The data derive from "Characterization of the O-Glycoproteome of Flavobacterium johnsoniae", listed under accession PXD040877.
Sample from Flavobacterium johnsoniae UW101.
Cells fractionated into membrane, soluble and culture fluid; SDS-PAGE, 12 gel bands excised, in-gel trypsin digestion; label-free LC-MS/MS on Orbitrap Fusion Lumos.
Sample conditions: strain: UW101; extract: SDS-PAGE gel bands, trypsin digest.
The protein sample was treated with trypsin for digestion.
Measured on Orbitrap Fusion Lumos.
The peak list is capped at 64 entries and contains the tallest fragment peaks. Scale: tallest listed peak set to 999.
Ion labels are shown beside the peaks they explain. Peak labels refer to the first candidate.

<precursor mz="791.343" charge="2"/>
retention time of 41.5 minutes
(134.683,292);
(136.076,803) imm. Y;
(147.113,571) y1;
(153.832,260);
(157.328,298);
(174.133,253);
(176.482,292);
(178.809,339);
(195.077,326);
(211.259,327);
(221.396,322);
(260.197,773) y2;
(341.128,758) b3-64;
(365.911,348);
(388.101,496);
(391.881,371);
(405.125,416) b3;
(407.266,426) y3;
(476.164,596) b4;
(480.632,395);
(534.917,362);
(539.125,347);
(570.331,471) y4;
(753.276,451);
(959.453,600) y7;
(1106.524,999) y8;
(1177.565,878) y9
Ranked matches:
#1 C[Carbamidomethyl]PM[Oxidation]AFEMEYFLK: 99%
PTMs: carbamidomethylation on C1 and oxidation on M3
Theoretical neutral mass: 1580.6713 Da
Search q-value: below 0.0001
Source protein: YD repeat protein (Fjoh_0606, A5FMC0)
Protein positions: 1349-1360